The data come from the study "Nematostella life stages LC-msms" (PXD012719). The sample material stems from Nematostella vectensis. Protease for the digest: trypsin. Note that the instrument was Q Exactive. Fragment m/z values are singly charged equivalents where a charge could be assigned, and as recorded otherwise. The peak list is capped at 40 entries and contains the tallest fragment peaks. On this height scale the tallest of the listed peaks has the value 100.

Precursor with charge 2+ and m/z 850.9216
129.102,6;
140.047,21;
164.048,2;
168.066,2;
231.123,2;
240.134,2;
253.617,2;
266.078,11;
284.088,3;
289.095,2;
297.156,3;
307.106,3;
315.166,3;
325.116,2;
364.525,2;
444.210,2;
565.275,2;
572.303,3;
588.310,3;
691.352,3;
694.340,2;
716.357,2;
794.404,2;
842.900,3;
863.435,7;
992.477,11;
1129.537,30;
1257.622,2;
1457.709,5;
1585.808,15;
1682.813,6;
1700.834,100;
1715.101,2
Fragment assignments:
y5	588.310
y7	863.435
y8	992.477
y9	1129.537
y9++	565.275
y10	1257.622
y12	1457.709
y13	1585.808
b3	315.166
b4	444.210
b5	572.303
b3-H2O	297.156
b6-H2O	691.352
precursor	1700.834
Proposed sequence: DKAEKHEFQAEVNR [99%]
Mods: none; Formula: C72H113N23O25; Monoisotopic mass: 1699.8278 Da; Share of listed intensity explained: 71%; Cleavages seen: 8 of 13; Source protein: Histidine kinase/HSP90-like ATPase domain-containing protein (NEMVEDRAFT_v1g181671, A7RT97); Species: Nematostella vectensis